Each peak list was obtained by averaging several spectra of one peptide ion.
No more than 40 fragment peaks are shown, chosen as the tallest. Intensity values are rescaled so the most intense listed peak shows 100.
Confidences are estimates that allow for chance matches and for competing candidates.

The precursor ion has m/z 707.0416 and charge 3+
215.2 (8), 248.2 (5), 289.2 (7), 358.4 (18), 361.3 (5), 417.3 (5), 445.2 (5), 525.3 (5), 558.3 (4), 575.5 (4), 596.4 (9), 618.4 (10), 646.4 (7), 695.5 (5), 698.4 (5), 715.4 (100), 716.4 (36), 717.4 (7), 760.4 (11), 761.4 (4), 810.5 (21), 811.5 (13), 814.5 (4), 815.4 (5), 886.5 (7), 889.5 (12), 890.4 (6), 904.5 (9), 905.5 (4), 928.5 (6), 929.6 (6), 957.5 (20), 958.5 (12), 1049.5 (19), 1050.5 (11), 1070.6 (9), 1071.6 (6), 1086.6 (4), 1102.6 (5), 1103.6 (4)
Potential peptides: {"KPDAALVDFLC(cam)KN(deam)ADVITK": "secure"}
Elemental formula: C94H155N23O30S | Calculated monoisotopic mass: 2118.1031 Da | Matched intensity: 39% | Cleavages seen: 9 of 18
Ion assignments: 248.2 = y2, 361.3 = y3, 445.2 = y8(2+), 525.3 = y9(2+), 558.3 = y5-17, 596.4 = b6, 646.4 = y6, 695.5 = b7, 810.5 = b8, 811.5 = b8+i, 889.5 = y8, 890.4 = y8+i, 957.5 = b9, 958.5 = b9+i, 1049.5 = y9, 1050.5 = y9+i, 1070.6 = b10, 1071.6 = b10+i

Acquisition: The origin of the sample is Escherichia coli. How were the ions fragmented? By HCD. Expect fragment mass errors of up to 0.5 m/z.